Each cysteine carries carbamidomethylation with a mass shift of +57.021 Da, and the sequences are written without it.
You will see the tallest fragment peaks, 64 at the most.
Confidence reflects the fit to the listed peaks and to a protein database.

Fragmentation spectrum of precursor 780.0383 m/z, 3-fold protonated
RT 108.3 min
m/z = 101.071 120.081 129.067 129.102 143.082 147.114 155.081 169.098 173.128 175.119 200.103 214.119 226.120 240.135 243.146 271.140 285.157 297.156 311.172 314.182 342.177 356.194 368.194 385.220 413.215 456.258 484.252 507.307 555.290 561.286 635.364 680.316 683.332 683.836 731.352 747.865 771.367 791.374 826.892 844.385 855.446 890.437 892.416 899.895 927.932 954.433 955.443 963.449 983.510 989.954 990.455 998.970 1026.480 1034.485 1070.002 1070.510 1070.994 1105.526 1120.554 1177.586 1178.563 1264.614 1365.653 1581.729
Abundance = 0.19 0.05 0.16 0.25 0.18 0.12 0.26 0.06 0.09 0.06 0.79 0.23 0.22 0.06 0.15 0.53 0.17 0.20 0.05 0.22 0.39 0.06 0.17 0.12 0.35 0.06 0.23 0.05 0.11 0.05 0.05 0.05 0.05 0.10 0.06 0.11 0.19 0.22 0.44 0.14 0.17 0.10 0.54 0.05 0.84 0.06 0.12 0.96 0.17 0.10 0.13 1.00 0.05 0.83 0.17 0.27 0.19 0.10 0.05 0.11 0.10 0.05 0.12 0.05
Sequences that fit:
* GAAAAAAAMASETSGHQGYQGFRK, 0.99
Mods: none
Intensity explained: 83%
Protein: Transcription factor 20 (TCF20, Q9UGU0)
Location: 61-84
Taxon: Homo sapiens
Marked peaks: {"147.114": "y1", "507.307": "y4", "635.364": "y5", "855.446": "y7", "983.510": "y8", "1120.554": "y9", "1177.586": "y10", "1264.614": "y11", "1365.653": "y12", "683.332": "y12(2+)", "747.865": "y13(2+)", "1581.729": "y14", "791.374": "y14(2+)", "826.892": "y15(2+)", "892.416": "y16(2+)", "927.932": "y17(2+)", "963.449": "y18(2+)", "998.970": "y19(2+)", "1034.485": "y20(2+)", "1070.002": "y21(2+)", "1105.526": "y22(2+)", "129.067": "b2", "200.103": "b3", "271.140": "b4", "342.177": "b5", "413.215": "b6", "484.252": "b7", "555.290": "b8", "129.102": "y1-H2O", "954.433": "y18-H2O(2+)", "989.954": "y19-H2O(2+)", "990.455": "y19-NH3(2+)", "955.443": "b12-H2O", "101.071": "a2", "243.146": "a4", "314.182": "a5", "385.220": "a6", "456.258": "a7", "143.082": "AA internal", "214.119": "AAA internal", "285.157": "AAAA internal", "120.081": "imm(F)", "1070.510": "y21(2+) isotope"}

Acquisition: organism=Homo sapiens. Experimental condition: strain: HCC1143; material: cells; extract: HLA class I bound peptides (immunoprecipitation); method: Q Exactive. Acquired with HCD fragmentation.